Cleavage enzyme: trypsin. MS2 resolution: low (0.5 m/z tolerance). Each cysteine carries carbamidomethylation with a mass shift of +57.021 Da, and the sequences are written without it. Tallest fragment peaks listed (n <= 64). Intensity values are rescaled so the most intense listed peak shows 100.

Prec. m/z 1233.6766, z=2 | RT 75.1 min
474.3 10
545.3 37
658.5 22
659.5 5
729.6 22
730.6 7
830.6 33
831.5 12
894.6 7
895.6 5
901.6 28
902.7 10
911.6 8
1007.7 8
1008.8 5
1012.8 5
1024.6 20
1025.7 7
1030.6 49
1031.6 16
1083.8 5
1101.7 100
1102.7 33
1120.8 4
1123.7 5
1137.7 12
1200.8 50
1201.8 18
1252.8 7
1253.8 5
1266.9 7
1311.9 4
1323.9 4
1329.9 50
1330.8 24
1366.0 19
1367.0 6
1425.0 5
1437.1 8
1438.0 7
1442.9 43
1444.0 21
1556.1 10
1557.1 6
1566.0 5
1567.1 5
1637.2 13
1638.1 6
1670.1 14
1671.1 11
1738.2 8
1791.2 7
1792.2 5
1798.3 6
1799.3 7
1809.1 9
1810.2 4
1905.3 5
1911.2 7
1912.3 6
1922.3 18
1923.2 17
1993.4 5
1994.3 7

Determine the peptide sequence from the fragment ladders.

The precursor ion (m/z 1233.6766, charge 2+) has a neutral mass of 2465.339 Da.

Start at 19.018 (water plus a proton) and follow the y series from the C-terminus:
y ion 474.3: +455.3 = an unresolved gap
y ion 545.3: +71.0 = A
y ion 658.5: +113.2 = L/I
y ion 729.6: +71.1 = A
y ion 830.6: +101.0 = T
y ion 901.6: +71.0 = A
y ion 1030.6: +129.0 = E
y ion 1101.7: +71.1 = A
y ion 1200.8: +99.1 = V
y ion 1329.9: +129.1 = E
y ion 1442.9: +113.0 = L/I
y ion 1556.1: +113.2 = L/I
y ion 1670.1: +114.0 = N
y ion 1798.3: +128.2 = K/Q
y ion 1911.2: +112.9 = L/I
From: last y ion; to: whole peptide (MH+); difference: 555.1 = an unresolved gap

Beginning at a proton (1.007), read the b ions from the N-terminus:
b ion 911.6: +910.6 = an unresolved gap
b ion 1024.6: +113.0 = L/I
b ion 1137.7: +113.1 = L/I
b ion 1266.9: +129.2 = E
b ion 1366.0: +99.1 = V
b ion 1437.1: +71.1 = A
b ion 1566.0: +128.9 = E
b ion 1637.2: +71.2 = A
b ion 1738.2: +101.0 = T
b ion 1809.1: +70.9 = A
b ion 1922.3: +113.2 = L/I
b ion 1993.4: +71.1 = A
Step from the final b ion to the whole peptide (MH+ - H2O): 454.9 = an unresolved gap

So far the sequence reads <555.1>L(K/Q)NLLEVAEATALA<455.3>, with masses in place of the unread parts. L stands for leucine or isoleucine, which have the same mass.

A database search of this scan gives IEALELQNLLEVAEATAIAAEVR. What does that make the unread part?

555.1 = IEALE (calculated 555.290)
455.3 = AEVR (calculated 455.249)
Whole peptide: calculated 2465.338 Da, measured 2465.339.

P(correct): 0.99
Assigned peaks: 1101.7 (y11), 1200.8 (y12), 1329.9 (y13), 1030.6 (y10), 1442.9 (y14), 545.3 (y5), 1102.7 (y11 iso1), 830.6 (y8), 901.6 (y9), 1330.8 (y13 iso1), 729.6 (y7), 658.5 (y6), 1444.0 (y14 iso1), 1024.6 (b9), 1366.0 (b12), 1922.3 (b18), 1201.8 (y12 iso1), 1923.2 (b18 iso1), 1031.6 (y10 iso1), 1670.1 (y16), 1637.2 (b15), 831.5 (y8 iso1), 1137.7 (b10), 1671.1 (y16 iso1), 1556.1 (y15), 902.7 (y9 iso1), 474.3 (y4), 1809.1 (b17), 1738.2 (b16), 1437.1 (b13), 1007.7 (b9-NH3), 911.6 (b8), 1911.2 (y18), 1791.2 (b17-H2O), 894.6 (b8-NH3), 730.6 (y7 iso1), 1799.3 (y17 iso1), 1266.9 (b11), 1438.0 (b13 iso1), 1025.7 (b9 iso1), 1994.3 (b19 iso1), 1798.3 (y17), 1638.1 (b15 iso1), 1367.0 (b12 iso1), 1557.1 (y15 iso1), 1912.3 (y18 iso1), 1567.1 (b14 iso1), 1993.4 (b19), 1083.8 (y11-H2O), 895.6 (b8-NH3 iso1), 659.5 (y6 iso1), 1425.0 (y14-H2O), 1008.8 (b9-NH3 iso1), 1012.8 (y10-H2O), 1905.3 (b18-NH3), 1566.0 (b14), 1311.9 (y13-H2O), 1810.2 (b17 iso1), 1120.8 (b10-NH3)